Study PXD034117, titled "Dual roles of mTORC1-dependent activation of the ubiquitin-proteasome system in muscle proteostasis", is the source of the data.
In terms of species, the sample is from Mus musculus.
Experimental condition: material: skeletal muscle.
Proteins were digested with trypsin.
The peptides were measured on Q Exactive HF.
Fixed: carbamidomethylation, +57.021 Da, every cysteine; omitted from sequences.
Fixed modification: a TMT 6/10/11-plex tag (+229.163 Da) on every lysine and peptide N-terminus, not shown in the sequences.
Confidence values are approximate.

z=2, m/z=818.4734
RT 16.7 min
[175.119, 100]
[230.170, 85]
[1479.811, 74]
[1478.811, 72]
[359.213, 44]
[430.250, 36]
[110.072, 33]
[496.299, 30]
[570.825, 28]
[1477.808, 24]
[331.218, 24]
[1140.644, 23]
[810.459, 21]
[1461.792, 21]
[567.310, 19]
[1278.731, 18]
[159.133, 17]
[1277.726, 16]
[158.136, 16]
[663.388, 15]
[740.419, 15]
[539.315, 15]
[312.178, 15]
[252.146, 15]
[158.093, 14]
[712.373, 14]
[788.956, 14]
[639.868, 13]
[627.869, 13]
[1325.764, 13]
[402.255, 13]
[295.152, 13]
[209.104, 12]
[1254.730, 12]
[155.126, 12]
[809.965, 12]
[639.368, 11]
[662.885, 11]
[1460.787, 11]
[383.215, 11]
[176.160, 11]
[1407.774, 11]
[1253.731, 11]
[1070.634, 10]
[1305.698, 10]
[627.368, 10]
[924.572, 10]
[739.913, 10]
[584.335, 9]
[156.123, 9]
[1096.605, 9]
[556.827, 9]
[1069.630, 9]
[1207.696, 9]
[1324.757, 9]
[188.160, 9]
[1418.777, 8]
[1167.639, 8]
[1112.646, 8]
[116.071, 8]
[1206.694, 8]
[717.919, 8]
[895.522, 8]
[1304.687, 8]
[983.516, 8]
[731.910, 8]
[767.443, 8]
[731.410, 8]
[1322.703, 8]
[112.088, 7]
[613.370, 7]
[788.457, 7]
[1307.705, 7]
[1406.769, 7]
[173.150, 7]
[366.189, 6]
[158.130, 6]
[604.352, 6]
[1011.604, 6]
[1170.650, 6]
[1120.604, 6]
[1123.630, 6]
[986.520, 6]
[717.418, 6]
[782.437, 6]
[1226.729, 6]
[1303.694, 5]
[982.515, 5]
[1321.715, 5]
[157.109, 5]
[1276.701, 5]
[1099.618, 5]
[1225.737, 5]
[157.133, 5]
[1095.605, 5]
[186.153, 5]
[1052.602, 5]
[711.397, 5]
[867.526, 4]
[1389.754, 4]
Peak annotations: 175.119 y1+ | 230.170 cleaved tag | 359.213 b1+ | 430.250 b2+ | 110.072 Imm-H | 496.299 y4+ | 570.825 b6++ | 331.218 a1+ | 1140.644 b6+ | 567.310 b3+ | 1278.731 y9+ M+1 | 1277.726 y9+ | 663.388 b8++ M+1 | 539.315 a3+ | 312.178 y2+ | 158.093 y1-NH3+ | 712.373 y6+ | 639.868 y9++ M+1 | 627.869 b7++ M+1 | 1325.764 b8+ M+1 | 402.255 a2+ | 295.152 y2-NH3+ | 209.104 AH internal | 1254.730 b7+ M+1 | 809.965 p-NH3++ | 639.368 y9++ | 662.885 b8++ | 383.215 y3+ | 1253.731 b7+ | 1070.634 y7+ M+1 | 627.368 b7++ | 924.572 b4+ | 1069.630 y7+ | 1207.696 y8+ M+1 | 1324.757 b8+ | 1112.646 a6+ | 1206.694 y8+ | 731.910 b9++ M+1 | 731.410 b9++ | 112.088 Imm-R-NH3 | 366.189 y3-NH3+ | 1011.604 b5+ | 157.109 y1-H2O+ | 1225.737 a7+ | 1052.602 y7-NH3+ | 711.397 HKSE internal
Match: EAHKSEIAHR
ID confidence: 0.99
Chemical formula: C65[13C]8H120N20[15N]2O20
Theoretical neutral mass: 1634.9258 Da
Explained intensity: 57%
Bond coverage: 9 of 9
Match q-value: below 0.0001
Protein match: Albumin (Alb, P07724)
Protein positions: 25-34
Protein's organism: Mus musculus
Measured neutral mass: 1634.932 Da